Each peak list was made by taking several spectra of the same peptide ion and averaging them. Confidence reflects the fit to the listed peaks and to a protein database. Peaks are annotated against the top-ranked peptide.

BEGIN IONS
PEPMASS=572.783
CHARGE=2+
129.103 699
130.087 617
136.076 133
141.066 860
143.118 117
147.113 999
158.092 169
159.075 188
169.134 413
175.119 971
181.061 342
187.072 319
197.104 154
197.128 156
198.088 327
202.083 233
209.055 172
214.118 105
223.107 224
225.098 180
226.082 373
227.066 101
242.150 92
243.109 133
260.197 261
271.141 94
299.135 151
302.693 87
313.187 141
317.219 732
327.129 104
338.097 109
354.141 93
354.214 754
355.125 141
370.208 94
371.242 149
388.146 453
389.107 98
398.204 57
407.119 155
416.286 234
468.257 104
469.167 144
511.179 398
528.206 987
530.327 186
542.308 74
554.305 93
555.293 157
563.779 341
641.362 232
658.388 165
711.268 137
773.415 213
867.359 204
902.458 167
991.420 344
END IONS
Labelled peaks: y1 +K (147.113), y2 +I (260.197), y3 +G (317.219), y4 +V (416.286), y5 +N (530.327), y6 +Q (658.388), y7 +D (773.415), y8 +E (902.458), b2 +QN (243.109), y1-H2O (129.103), y1-NH3 (130.087), y6-NH3 (641.362), b2-H2O (225.098), b2-NH3 (226.082), b3-H2O (354.141), b3-NH3 (355.125), b4-H2O (469.167), b6-H2O (711.268), b8-H2O (867.359), p-H2O++ (563.779), int NVG (271.141)
Candidate sequences:
1. QNEDQNVGIK | almost certain
Modified residues: none
Chemical formula: C46H77N15O19
Matched intensity: 40%
Protein: Chaperonin GroEL (groEL, P0A6F5)
Protein positions: 432-441
Order not shown by the fragments: Q1-N2

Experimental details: Organism(s): Escherichia coli. Method used for fragmentation: HCD.